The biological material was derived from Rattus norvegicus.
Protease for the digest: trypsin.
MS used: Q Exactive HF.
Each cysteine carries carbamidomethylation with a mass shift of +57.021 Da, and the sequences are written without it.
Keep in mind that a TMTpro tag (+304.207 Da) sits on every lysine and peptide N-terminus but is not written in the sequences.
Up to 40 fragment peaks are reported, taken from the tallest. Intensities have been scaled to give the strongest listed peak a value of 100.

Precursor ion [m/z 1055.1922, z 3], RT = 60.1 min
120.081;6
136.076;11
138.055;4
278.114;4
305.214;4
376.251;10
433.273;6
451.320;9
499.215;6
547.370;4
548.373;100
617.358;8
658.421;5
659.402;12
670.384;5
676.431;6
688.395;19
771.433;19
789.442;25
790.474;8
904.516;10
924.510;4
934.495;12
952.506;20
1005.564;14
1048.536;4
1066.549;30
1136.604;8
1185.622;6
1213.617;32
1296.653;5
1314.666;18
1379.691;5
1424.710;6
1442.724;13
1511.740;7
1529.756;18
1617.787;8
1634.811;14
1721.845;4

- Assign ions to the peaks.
  451.320	y1
548.373	y2
676.431	y3
790.474	y4
904.516	y5
1005.564	y6
1136.604	y7
1379.691	y9
1634.811	y12
1721.845	y13
376.251	b1
433.273	b2
617.358	b4
688.395	b5
789.442	b6
952.506	b7
1066.549	b8
1213.617	b9
1314.666	b10
1442.724	b11
1529.756	b12
658.421	y3-H2O
659.402	y3-NH3
1617.787	y12-NH3
670.384	b5-H2O
771.433	b6-H2O
934.495	b7-H2O
1048.536	b8-H2O
1296.653	b10-H2O
1424.710	b11-H2O
1511.740	b12-H2O
924.510	a7
1185.622	a9
278.114	int(YN)
499.215	int(PSANE)
120.081	immonium F
136.076	immonium Y
305.214	whole tag

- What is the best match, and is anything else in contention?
  AGPSATYNFTQSPSANEMTNNQPK
How sure: confident
Not ruled out: none in contention

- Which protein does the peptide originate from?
  Melanoma-associated antigen D1 (Maged1, Q9ES73), residues 157 to 180.

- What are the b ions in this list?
  b1, b2, b4, b5, b6, b7, b8, b9, b10, b11 and b12.

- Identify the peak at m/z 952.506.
  The peak at m/z 952.506 is b7: the first 7 residues (AGPSATY), charge 1+.

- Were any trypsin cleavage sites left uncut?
  The peptide contains none.